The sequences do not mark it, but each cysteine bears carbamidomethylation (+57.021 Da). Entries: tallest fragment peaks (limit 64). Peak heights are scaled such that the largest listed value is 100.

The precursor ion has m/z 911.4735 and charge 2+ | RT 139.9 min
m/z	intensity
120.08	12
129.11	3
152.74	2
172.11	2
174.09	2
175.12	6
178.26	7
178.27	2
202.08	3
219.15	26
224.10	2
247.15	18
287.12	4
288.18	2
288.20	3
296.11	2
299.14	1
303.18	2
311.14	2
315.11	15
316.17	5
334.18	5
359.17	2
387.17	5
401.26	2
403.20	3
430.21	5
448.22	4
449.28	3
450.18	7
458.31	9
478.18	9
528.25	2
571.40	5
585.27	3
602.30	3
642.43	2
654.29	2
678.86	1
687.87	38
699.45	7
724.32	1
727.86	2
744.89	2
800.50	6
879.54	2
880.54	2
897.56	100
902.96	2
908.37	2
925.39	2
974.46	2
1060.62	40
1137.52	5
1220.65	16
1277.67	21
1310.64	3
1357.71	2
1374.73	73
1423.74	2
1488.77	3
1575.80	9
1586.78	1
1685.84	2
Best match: FVSNPGCYPTGAIGLIR 0.99
PTMs: only the fixed ones
Molecular formula: C82H128N22O23S
Backbone bonds with an ion: 14 of 16
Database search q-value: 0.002
Protein: N-acetyl-gamma-glutamyl-phosphate reductase (argC, Q2K9W7)
Location: 111-127
Organism: Rhizobium etli
Precursor neutral mass: 1820.932 Da
Order not shown by the fragments: F1-V2, G14-L15
Fragment ions: y1 at 175.12, y2 at 288.20, y4 at 458.31, y5 at 571.40, y6 at 642.43, y7 at 699.45, y8 at 800.50, y9 at 897.56, y9^2 at 449.28, y10 at 1060.62, y11 at 1220.65, y12 at 1277.67, y13 at 1374.73, y13^2 at 687.87, y14 at 1488.77, y14^2 at 744.89, y15 at 1575.80, b2 at 247.15, b3 at 334.18, b4 at 448.22, b6 at 602.30, b8 at 925.39, y9-H2O at 879.54, y9-NH3 at 880.54, y13-NH3 at 1357.71, y13-H2O^2 at 678.86, b3-H2O at 316.17, b4-H2O at 430.21, b5-NH3 at 528.25, b6-NH3 at 585.27, b8-NH3 at 908.37, a2 at 219.15, p-NH3^2 at 902.96, SN-CO internal at 174.09, SN internal at 202.08, PGC internal at 315.11, PGCY internal at 478.18, F immonium at 120.08

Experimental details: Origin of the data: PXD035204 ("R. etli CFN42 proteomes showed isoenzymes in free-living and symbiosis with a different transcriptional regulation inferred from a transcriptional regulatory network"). The sample derives from Rhizobium etli CFN 42. Sample conditions: strain: CFN42; material: bacteroids from root nodules; setting: symbiosis with Phaseolus vulgaris; time: 18 days post-inoculation. Cleaved with trypsin. The peptide ions were fragmented by HCD; the mass spectrometer was LTQ.